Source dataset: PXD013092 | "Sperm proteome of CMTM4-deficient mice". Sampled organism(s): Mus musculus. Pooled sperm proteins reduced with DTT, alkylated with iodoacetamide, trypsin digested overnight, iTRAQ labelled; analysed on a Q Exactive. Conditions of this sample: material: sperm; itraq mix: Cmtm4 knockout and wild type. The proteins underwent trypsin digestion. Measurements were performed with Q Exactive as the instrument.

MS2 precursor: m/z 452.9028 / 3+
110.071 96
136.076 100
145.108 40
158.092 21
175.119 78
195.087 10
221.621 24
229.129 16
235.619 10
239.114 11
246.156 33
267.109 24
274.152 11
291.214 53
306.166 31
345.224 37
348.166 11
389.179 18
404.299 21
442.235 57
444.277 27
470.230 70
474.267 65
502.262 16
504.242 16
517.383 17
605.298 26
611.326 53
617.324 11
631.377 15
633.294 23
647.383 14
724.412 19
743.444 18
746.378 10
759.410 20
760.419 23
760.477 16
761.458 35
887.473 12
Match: (+144.10)-MGHYLHEVAR, probability 99%
Mods: an iTRAQ 4-plex tag on the N-terminus
Monoisotopic mass: 1355.6890 Da
Precursor error: -1.8 ppm
Bond coverage: 7 of 9
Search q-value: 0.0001
Species: Mus musculus
Order not shown by the fragments: M1-H3
Identified fragments:
110.071 96 imm(H)
136.076 100 imm(Y)
145.108 40 cleaved tag
158.092 21 y1-NH3
175.119 78 y1
195.087 10 int GH
221.621 24 none
229.129 16 y2-NH3
235.619 10 b3²⁺
239.114 11 int HE-CO
246.156 33 y2
267.109 24 int HE
274.152 11 none
291.214 53 none
306.166 31 y5²⁺
345.224 37 y3
348.166 11 none
389.179 18 none
404.299 21 none
442.235 57 a3
444.277 27 none
470.230 70 b3
474.267 65 y4
502.262 16 none
504.242 16 none
517.383 17 none
605.298 26 a4
611.326 53 y5
617.324 11 none
631.377 15 none
633.294 23 b4
647.383 14 none
724.412 19 y6
743.444 18 none
746.378 10 b5
759.410 20 none
760.419 23 none
760.477 16 none
761.458 35 none
887.473 12 y7